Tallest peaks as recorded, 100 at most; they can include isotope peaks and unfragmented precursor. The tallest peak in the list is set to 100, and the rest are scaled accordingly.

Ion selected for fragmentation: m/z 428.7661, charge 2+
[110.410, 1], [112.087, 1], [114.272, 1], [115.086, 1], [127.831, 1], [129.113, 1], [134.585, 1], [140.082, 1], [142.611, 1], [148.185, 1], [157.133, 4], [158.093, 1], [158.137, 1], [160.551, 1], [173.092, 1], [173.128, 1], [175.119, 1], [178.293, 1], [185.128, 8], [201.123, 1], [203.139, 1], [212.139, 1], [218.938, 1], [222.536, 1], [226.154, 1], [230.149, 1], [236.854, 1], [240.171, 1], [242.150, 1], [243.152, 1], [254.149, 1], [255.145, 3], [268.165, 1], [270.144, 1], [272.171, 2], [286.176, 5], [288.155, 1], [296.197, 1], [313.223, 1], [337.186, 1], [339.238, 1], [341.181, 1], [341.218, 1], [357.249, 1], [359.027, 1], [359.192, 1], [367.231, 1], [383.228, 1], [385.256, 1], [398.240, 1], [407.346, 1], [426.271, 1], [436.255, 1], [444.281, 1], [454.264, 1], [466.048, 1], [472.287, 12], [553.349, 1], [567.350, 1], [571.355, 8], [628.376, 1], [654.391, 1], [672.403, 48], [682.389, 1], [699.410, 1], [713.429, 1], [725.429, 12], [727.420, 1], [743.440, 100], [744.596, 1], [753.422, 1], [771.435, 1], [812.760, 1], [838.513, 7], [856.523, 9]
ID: LASISLPR - high, 99%
Theoretical neutral mass: 855.5178 Da; Error: -0.2 ppm; Matched intensity: 88%; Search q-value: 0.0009; From protein: Myeloperoxidase (Mpo, P11247); Residues: 668-675; Protein's organism: Mus musculus; Observed mass: 855.518 Da; Termini: one end was not made by the enzyme
Ion assignments:
* 175.119 = y1
* 272.171 = y2
* 385.256 = y3
* 472.287 = y4
* 672.403 = y6
* 743.440 = y7
* 185.128 = b2
* 158.093 = y1-NH3
* 255.145 = y2-NH3
* 654.391 = y6-H2O
* 725.429 = y7-H2O
* 254.149 = b3-H2O
* 367.231 = b4-H2O
* 454.264 = b5-H2O
* 567.350 = b6-H2O
* 157.133 = a2
* 856.523 = parent
* 173.128 = internal-SI-CO
* 201.123 = internal-SI
* 270.144 = internal-SIS-H2O
* 288.155 = internal-SIS
* 359.192 = internal-ASIS
* 112.087 = imm R-NH3
* 129.113 = imm R
* 158.137 = a2 M+1

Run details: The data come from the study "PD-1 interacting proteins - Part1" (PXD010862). organism=Mus musculus. Sample details: material: CD4+ effector T cells; extract: Strep-Tactin affinity purification of PD-1 complexes. Protein digestion was performed with trypsin. MS used: Orbitrap Fusion Lumos. Fragment peaks have been charge-reduced to 1+ wherever their charge could be determined.